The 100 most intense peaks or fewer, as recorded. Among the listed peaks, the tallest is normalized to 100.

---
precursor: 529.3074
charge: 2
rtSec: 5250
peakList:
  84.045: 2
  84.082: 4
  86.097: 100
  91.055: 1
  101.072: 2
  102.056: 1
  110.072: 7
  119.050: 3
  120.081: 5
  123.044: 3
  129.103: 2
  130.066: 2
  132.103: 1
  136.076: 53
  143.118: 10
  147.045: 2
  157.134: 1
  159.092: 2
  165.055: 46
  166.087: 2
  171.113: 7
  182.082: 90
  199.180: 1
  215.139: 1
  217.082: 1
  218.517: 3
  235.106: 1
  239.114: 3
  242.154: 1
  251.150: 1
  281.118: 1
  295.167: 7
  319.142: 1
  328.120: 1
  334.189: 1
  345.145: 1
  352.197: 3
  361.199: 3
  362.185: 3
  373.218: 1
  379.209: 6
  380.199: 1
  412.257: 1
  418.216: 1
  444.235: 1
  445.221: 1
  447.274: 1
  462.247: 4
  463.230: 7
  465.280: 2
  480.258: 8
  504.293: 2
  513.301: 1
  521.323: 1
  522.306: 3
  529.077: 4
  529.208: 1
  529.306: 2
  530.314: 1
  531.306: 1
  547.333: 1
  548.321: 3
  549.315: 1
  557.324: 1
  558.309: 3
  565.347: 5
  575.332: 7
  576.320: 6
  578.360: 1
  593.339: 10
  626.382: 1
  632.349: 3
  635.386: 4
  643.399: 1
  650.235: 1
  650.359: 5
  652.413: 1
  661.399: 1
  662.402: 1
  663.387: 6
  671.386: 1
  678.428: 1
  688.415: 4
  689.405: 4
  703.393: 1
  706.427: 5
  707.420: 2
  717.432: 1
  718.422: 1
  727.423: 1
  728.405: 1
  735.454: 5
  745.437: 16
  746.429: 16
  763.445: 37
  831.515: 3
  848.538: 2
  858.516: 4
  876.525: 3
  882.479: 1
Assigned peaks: 182.082: y1, 295.167: y2, 465.280: y4, 578.360: y5, 242.154: b2, 379.209: b3, 480.258: b4, 593.339: b5, 706.427: b6, 763.445: b7, 876.525: b8, 661.399: y6-18, 361.199: b3-18, 362.185: b3-17, 462.247: b4-18, 463.230: b4-17, 575.332: b5-18, 576.320: b5-17, 688.415: b6-18, 689.405: b6-17, 745.437: b7-18, 746.429: b7-17, 373.218: b7-18^2+, 858.516: b8-18, 101.072: a1, 565.347: a5, 678.428: a6, 735.454: a7, 848.538: a8, 529.306: p^2+, 143.118: internal-LG-28, 171.113: internal-LG, 215.139: internal-TL, 239.114: internal-HT, 251.150: internal-LH, 334.189: internal-LHT-18, 352.197: internal-LHT, 84.045: imm. Q-17, 86.097: imm. L/I, 110.072: imm. H, 136.076: imm. Y, 662.402: y6-18 M+1
Candidate: QLHTLLGLY
Match confidence: confident
Modifications: none
Formula: C50H80N12O13
Calculated monoisotopic mass: 1056.5968 Da
Precursor error: +3.3 ppm
Cleavages seen: 7 of 8
Protein: MAU2 chromatid cohesion factor homolog (MAU2, Q9Y6X3)
Location: 380-388
Protein's organism: Homo sapiens
Measured neutral mass: 1056.600 Da
Order not fixed by the main ion series: Q1-L2

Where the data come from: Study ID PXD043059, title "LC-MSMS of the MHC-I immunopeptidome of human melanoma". Sample species: Homo sapiens. Recorded for this sample: extract: MHC class I immunoprecipitated peptides. Digestion enzyme: none used. Analysis was carried out on orbitrap.